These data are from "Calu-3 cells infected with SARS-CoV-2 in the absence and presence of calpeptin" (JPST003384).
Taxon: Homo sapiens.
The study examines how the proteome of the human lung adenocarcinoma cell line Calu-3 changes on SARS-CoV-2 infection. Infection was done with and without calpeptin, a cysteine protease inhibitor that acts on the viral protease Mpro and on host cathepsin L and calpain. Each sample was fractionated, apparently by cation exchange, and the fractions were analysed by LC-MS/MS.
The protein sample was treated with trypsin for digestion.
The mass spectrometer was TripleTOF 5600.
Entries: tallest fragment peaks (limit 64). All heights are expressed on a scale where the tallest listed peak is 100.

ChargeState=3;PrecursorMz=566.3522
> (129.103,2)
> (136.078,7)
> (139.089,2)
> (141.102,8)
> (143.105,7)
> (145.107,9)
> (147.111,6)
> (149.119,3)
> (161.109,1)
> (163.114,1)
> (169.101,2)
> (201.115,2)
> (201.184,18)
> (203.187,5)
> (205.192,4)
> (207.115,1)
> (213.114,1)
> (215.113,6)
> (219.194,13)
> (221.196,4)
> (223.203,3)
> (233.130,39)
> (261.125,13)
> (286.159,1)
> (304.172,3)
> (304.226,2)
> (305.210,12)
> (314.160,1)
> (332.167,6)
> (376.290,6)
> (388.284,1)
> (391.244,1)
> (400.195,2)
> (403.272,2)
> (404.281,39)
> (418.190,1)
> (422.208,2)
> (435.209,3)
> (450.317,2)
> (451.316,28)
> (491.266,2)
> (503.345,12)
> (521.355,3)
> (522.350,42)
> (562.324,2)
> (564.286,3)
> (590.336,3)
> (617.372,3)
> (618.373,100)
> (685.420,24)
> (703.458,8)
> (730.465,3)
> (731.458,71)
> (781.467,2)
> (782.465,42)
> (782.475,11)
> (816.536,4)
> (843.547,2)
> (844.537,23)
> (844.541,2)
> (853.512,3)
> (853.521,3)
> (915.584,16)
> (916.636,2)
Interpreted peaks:
y1	451.316
y2	522.350
y3	685.420
y4	782.475
y5	853.512
b1	404.281
b2	503.345
b3	618.373
b4	731.458
b5	844.541
b6	915.584
a1	376.290
imm(Y)	136.078
cleaved tag	305.210
Putative peptide: (+304.21)-VVDLLAPYAK(+304.21) - 99%
Molecular formula: C66[13C]14H133N17[15N]2O20
Monoisotopic mass: 1696.0385 Da
Precursor error: -2.2 ppm
Protein: ATP synthase F(1) complex subunit beta, mitochondrial (ATP5F1B, P06576)
Residues: 189-198
Organism: Homo sapiens
Residues the ladder does not order: none